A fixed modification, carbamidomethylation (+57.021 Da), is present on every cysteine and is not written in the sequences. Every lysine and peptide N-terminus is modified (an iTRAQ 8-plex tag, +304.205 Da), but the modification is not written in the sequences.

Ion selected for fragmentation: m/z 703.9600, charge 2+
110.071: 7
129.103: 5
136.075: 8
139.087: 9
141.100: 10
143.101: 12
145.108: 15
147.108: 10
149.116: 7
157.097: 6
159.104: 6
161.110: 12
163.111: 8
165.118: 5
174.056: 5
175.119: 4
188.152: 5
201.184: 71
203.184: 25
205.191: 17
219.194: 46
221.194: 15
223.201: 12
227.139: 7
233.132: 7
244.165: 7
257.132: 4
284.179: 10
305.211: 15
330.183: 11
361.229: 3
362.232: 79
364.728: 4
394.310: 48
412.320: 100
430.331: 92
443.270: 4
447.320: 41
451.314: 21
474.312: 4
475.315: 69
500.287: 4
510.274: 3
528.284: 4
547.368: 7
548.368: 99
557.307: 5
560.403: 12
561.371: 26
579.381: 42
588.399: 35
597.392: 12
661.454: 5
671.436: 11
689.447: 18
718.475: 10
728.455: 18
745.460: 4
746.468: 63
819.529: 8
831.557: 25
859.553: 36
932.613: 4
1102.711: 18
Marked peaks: intact tag (305.21), b1 (362.23), a2 (447.32), y1 (451.31), b2 (475.32), y2 (548.37), a3 (560.40), b3 (588.40), y3 (661.45), b4-H2O (671.44), b4 (689.45), y4 (718.48), b5-H2O (728.46), b5 (746.47), y5 (819.53), a6 (831.56), b6 (859.55), y6 (932.61)
Putative IDs: {"GLLTGLPK": "high, 99%"}
Theoretical neutral mass: 1405.9118 Da
Explained intensity: 43%
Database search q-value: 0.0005
Protein match: Mitochondrial carrier (PTTT1_LOCUS14975, A0A8J9T2U3)
Observed mass: 1405.905 Da

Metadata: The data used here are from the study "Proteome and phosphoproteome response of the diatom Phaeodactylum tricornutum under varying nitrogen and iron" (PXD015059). The sample derives from Phaeodactylum tricornutum. Experimental condition: material: cells. Proteins were subjected to digestion with trypsin. The measurements were made on LTQ Orbitrap Velos.